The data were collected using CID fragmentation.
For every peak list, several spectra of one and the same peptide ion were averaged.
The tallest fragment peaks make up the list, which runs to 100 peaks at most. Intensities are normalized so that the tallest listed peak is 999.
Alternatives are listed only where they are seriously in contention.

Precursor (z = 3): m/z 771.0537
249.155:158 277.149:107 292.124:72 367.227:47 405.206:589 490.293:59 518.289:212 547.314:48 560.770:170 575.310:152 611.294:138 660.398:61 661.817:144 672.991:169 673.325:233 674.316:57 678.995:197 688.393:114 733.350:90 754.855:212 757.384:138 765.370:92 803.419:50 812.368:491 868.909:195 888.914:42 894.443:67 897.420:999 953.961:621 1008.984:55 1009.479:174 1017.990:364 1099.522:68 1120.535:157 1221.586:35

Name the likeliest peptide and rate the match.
{"LYQLGIDWTTPEHGSINNPR": "99%"}

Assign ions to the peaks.
ion	m/z
y7	757.384
y8	894.443
y10	1120.535
y10^2	560.770
y11	1221.586
y11^2	611.294
y12^2	661.817
y13^2	754.855
y14^2	812.368
y15^2	868.909
y16^2	897.420
y17^2	953.961
y18^2	1017.990
y18^3	678.995
y19^2	1099.522
y19^3	733.350
b2	277.149
b3	405.206
b4	518.289
b5	575.310
b6	688.393
b7	803.419
y16-NH3^2	888.914
y18-H2O^2	1008.984
y18-NH3^2	1009.479
a2	249.155
a4	490.293
a5	547.314
a6	660.398
p-NH3^3	765.370
int. YQ	292.124